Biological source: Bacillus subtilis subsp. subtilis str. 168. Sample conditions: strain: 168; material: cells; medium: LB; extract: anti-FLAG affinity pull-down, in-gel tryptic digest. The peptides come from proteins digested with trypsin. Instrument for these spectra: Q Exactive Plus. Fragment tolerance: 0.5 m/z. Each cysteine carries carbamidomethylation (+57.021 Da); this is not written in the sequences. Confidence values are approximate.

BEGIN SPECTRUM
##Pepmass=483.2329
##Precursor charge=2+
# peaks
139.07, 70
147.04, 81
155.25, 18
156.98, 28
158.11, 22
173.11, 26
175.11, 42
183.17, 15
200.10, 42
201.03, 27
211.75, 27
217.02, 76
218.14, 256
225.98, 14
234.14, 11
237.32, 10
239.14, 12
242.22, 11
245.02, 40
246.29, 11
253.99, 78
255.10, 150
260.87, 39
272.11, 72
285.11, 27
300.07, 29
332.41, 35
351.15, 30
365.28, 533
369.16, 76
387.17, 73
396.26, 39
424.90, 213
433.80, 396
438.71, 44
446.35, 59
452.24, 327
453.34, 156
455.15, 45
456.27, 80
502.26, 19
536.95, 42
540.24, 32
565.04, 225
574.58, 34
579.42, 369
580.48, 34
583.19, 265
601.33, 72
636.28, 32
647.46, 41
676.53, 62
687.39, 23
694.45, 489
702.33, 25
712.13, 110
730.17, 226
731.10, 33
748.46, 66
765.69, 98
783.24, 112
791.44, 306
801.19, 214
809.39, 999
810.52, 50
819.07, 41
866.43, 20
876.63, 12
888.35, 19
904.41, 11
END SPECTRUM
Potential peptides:
1. [Acetyl]-GGDDTLFAK, 0.55
Measured neutral mass: 964.451 Da
Ion assignments:
147.04	y(1)
218.14	y(2)
365.28	y(3)
579.42	y(5)
694.45	y(6)
809.39	y(7)
433.80	y(8)++
156.98	b(2)
272.11	b(3)
387.17	b(4)
601.33	b(6)
748.46	b(7)
200.10	y(2)-H2O
424.90	y(8)-H2O++
139.07	b(2)-H2O
255.10	b(3)-NH3
369.16	b(4)-H2O
583.19	b(6)-H2O
791.44	a(8) or y(7)-H2O
580.48	y(5) M+1
810.52	y(7) M+1